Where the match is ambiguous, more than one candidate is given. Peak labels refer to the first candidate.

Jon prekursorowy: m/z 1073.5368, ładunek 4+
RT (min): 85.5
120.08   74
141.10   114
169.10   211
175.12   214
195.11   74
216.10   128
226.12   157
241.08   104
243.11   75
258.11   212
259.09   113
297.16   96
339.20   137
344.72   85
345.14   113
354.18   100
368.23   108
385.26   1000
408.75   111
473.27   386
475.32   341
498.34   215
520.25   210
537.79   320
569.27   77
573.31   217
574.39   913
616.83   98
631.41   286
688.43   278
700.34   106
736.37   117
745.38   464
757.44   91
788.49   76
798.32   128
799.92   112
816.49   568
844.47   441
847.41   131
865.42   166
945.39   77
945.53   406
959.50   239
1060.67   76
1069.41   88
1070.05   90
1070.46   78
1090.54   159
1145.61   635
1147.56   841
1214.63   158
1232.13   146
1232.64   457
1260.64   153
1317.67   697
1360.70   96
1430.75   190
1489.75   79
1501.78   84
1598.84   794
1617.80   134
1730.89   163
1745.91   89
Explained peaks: 120.08 is immonium F, 141.10 is int. PA-CO, 169.10 is int. PA, 175.12 is y1, 216.10 is int. SQ, 226.12 is int. PAG, 241.08 is int. EE-H2O, 243.11 is int. GGQ, 258.11 is int. QE, 259.09 is int. EE, 297.16 is int. PAGA, 339.20 is int. AGLP, 345.14 is int. SQE, 354.18 is int. PAGAG, 368.23 is y3-NH3, 385.26 is y3, 475.32 is b2, 498.34 is y4, 574.39 is b3, 631.41 is b4, 688.43 is b5, 757.44 is y6, 788.49 is a6, 799.92 is y15^2+, 816.49 is b6, 844.47 is y7, 945.53 is b7, 959.50 is y8, 1090.54 is y9, 1145.61 is b9, 1147.56 is y10, 1214.63 is b10-H2O, 1232.13 is y25-H3PO4^2+, 1232.64 is b10, 1260.64 is y11, 1317.67 is y12, 1360.70 is b11, 1430.75 is y13, 1489.75 is b12, 1501.78 is y14, 1598.84 is y15, 1617.80 is b14, 1730.89 is b15, 1745.91 is y16
Leading candidate: [+304.2071]-GLVGGQEEASQEAGLPAGAGPS[+79.9663]PTFPALGIGMDSC[+57.0215]VIPLR
Reliability: fairly high
Next best: [+304.2071]-GLVGGQEEASQEAGLPAGAGPSPT[+79.9663]FPALGIGMDSC[+57.0215]VIPLR (very low)
The site of the modification is ambiguous.
Mods: a TMTpro tag on the N-terminus, phosphorylation on S22 and carbamidomethylation on C35 | Theoretical neutral mass: 4290.1027 Da | Mass error: +3.6 ppm | Intensity explained: 79% | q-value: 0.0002 | Protein: Selenide, water dikinase 2 (SEPHS2, Q99611) | Position in protein: 88-127

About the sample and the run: Sample origin: Homo sapiens. Sample conditions: strain: HEC-50B; material: cells; time: 12 days culture; extract: phosphopeptides (Fe-NTA enrichment); mixed conditions: wild type and MAPK14 knockout, 2D monolayer and 3D spheroid; fraction: 3. Digest: trypsin. Instrument = Orbitrap Exploris 480; fragmentation = HCD.